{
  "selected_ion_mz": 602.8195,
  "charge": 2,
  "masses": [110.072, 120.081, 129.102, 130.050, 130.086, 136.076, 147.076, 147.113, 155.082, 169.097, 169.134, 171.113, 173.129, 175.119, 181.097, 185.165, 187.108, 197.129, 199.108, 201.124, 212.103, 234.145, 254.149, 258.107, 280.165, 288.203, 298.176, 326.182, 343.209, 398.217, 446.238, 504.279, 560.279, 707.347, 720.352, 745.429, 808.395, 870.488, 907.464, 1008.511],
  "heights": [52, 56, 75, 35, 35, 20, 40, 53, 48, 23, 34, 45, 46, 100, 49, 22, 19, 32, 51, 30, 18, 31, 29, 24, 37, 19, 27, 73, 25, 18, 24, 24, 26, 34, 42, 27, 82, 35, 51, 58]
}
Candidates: {"VPTVTFNNGQK": "99%"}
PTMs: none
Error: -0.3 ppm
Explained intensity: 40%
From protein: Aldo-keto reductase family 1 member B1-like isoform X2 (LOC118278850, A0A9R0DHV0)
Protein positions: 4-14
Order not fixed by the main ion series: V1-P2, N8-Q10
Peaks accounted for:
120.08 → Imm-F
129.10 → y(1)-H2O
130.09 → y(1)-NH3
147.11 → y(1)
169.13 → a(2)
197.13 → b(2)
280.17 → b(3)-H2O
298.18 → b(3)
446.24 → y(4)
560.28 → y(5)
707.35 → y(6)
808.40 → y(7)
907.46 → y(8)
1008.51 → y(9)

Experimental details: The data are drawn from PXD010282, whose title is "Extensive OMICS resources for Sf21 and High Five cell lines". Species listed for the study: Spodoptera frugiperda and Trichoplusia ni. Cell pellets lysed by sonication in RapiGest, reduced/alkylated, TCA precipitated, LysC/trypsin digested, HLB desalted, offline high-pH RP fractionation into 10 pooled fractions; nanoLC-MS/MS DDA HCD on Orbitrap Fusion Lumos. Recorded for this sample: strain: Sf21; material: cells; extract: tryptic peptides, high pH reversed-phase prefractionated; method: MaxQuant Andromeda peak list, HCD FTMS. The digest was prepared with trypsin. Multiply charged fragments may be listed at their singly charged m/z, since the data were charge-deconvoluted.